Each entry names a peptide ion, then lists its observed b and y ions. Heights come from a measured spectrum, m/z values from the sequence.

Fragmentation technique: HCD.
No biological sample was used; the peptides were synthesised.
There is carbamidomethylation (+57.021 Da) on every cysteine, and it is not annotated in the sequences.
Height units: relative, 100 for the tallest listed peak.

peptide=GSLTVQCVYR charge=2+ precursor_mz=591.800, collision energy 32
145.061=4 (b2)
175.119=14 (y1)
258.145=7 (b3)
338.182=13 (y2)
359.193=14 (b4)
363.174=4 (y5++)
412.708=3 (y6++)
437.251=7 (y3)
458.261=2 (b5)
463.232=2 (y7++)
519.774=1 (y8++)
597.281=36 (y4)
725.340=100 (y5)
824.408=62 (y6)
925.456=70 (y7)
1038.540=6 (y8)

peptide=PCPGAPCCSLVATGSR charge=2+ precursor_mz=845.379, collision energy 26
258.091=34 (b2)
319.172=2 (y3)
412.165=2 (b4)
483.202=15 (b5)
491.257=4 (y5)
604.282=10 (y11++)
639.800=3 (y12++)
716.837=100 (y14++)
796.853=11 (y15++)
1199.501=2 (b11)
1207.556=38 (y11)
1278.593=2 (y12)
1335.614=3 (y13)
1432.667=42 (y14)

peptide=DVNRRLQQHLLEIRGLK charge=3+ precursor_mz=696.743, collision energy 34
147.113=100 (y1)
215.103=22 (b2)
260.197=17 (y2)
317.218=18 (y3)
321.178=11 (b5++)
441.749=12 (b7++)
505.778=10 (b8++)
539.840=9 (y9++)
574.308=19 (b9++)
586.404=34 (y5)
630.850=13 (b10++)
687.392=11 (b11++)
715.446=15 (y6)
751.913=70 (b12++)
808.455=10 (b13++)
828.530=43 (y7)
941.614=26 (y8)

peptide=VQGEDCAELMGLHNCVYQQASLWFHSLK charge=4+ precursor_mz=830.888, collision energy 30
147.113=13 (y1)
228.134=100 (b2)
260.197=8 (y2)
285.156=8 (b3)
347.229=16 (y3)
484.288=16 (y4)
631.356=45 (y5)
817.436=68 (y6)
857.853=13 (b15++)
907.387=18 (b16++)
930.520=12 (y7)
1009.489=32 (y16++)
1017.552=69 (y8)
1031.805=17 (y26+++)
1088.589=50 (y9)
1094.542=35 (y18++)
1160.062=26 (y19++)
1216.604=48 (y20++)
1216.647=48 (y10)
1281.125=18 (y21++)
1507.769=13 (y12)

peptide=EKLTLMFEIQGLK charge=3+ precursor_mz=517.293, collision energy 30
147.113=27 (y1)
258.145=9 (b2)
260.197=6 (y2)
317.218=40 (y3)
371.229=5 (b3)
417.740=8 (y7++)
445.277=24 (y4)
472.277=6 (b4)
558.361=96 (y5)
585.361=22 (b5)
687.404=90 (y6)
716.401=16 (b6)
834.472=100 (y7)
965.512=15 (y8)

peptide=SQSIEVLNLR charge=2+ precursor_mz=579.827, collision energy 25
175.119=3 (y1)
216.098=77 (b2)
288.203=4 (y2)
303.130=20 (b3)
372.224=1 (y6++)
402.246=13 (y3)
416.214=3 (b4)
428.766=1 (y7++)
472.282=1 (y8++)
515.330=23 (y4)
536.311=2 (y9++)
545.257=4 (b5)
614.398=25 (y5)
644.325=2 (b6)
743.441=62 (y6)
757.409=1 (b7)
856.525=25 (y7)
871.452=1 (b8)
943.557=100 (y8)
984.536=1 (b9)

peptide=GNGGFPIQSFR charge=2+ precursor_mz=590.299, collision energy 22
172.072=5 (b2)
175.119=2 (y1)
229.093=3 (b3)
286.115=3 (b4)
322.187=2 (y2)
374.211=17 (y6++)
409.219=8 (y3)
433.183=11 (b5)
447.745=6 (y7++)
476.256=1 (y8++)
504.767=5 (y9++)
530.236=1 (b6)
537.278=8 (y4)
561.788=1 (y10++)
643.320=2 (b7)
650.362=3 (y5)
747.415=100 (y6)
771.378=2 (b8)
858.410=1 (b9)
894.483=7 (y7)
951.505=5 (y8)
1008.526=7 (y9)

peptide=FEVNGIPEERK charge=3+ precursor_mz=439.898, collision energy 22
147.113=1 (y1)
152.111=2 (y2++)
277.118=63 (b2)
303.214=2 (y2)
329.680=94 (y5++)
376.187=7 (b3)
386.222=2 (y6++)
414.732=13 (y7++)
432.257=6 (y3)
471.754=9 (y8++)
490.230=1 (b4)
521.288=48 (y9++)
547.251=15 (b5)
561.299=6 (y4)
585.809=16 (y10++)
658.352=100 (y5)
771.436=1 (y6)
828.457=2 (y7)

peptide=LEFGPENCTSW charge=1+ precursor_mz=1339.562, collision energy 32
205.097=25 (y1)
243.134=46 (b2)
292.129=23 (y2)
390.202=13 (b3)
447.224=20 (b4)
553.208=19 (y4)
667.250=17 (y5)
673.319=40 (b6)
787.362=29 (b7)
893.346=100 (y7)
947.393=21 (b8)
950.367=53 (y8)
1097.436=33 (y9)

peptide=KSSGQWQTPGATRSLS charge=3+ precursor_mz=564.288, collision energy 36
106.050=9 (y1)
216.134=4 (b2)
219.134=1 (y2)
244.627=1 (b5++)
303.166=2 (b3)
337.666=11 (b6++)
360.188=1 (b4)
394.717=96 (y8++)
401.696=5 (b7++)
445.241=6 (y9++)
452.220=11 (b8++)
462.267=3 (y4)
488.246=28 (b5)
563.315=10 (y5)
634.352=11 (y6)
674.326=16 (b6)
691.373=51 (y7)
788.426=100 (y8)
793.408=1 (b15++)
802.384=12 (b7)
889.474=11 (y9)
903.432=7 (b8)
1017.532=1 (y10)

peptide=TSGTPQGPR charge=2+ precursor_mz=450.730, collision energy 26
175.119=8 (y1)
189.087=31 (b2)
246.108=5 (b3)
277.656=24 (y5++)
329.193=5 (y3)
347.156=20 (b4)
554.305=100 (y5)
655.352=13 (y6)
712.374=74 (y7)
799.406=18 (y8)

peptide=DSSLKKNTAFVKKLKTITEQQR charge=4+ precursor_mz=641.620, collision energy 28
175.119=50 (y1)
203.066=18 (b2)
331.167=8 (y5++)
431.236=15 (y3)
540.326=17 (y13+++)
560.279=36 (y4)
563.673=62 (b15+++)
564.005=39 (y14+++)
597.356=26 (b16+++)
597.688=19 (y15+++)
622.870=22 (y10++)
635.051=56 (b17+++)
660.370=28 (b12++)
661.326=100 (y5)
668.733=21 (b18+++)
678.400=32 (y17+++)
686.917=37 (y11++)
721.099=24 (y18+++)
774.410=33 (y6)
780.959=11 (b14++)
787.804=24 (y20+++)
809.986=56 (y13++)
845.504=24 (y14++)
875.458=42 (y7)

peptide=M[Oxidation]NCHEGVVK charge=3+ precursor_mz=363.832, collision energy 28
147.113=100 (y1)
246.181=59 (y2)
334.690=30 (y6++)
402.271=38 (y4)
414.705=58 (y7++)
531.314=18 (y5)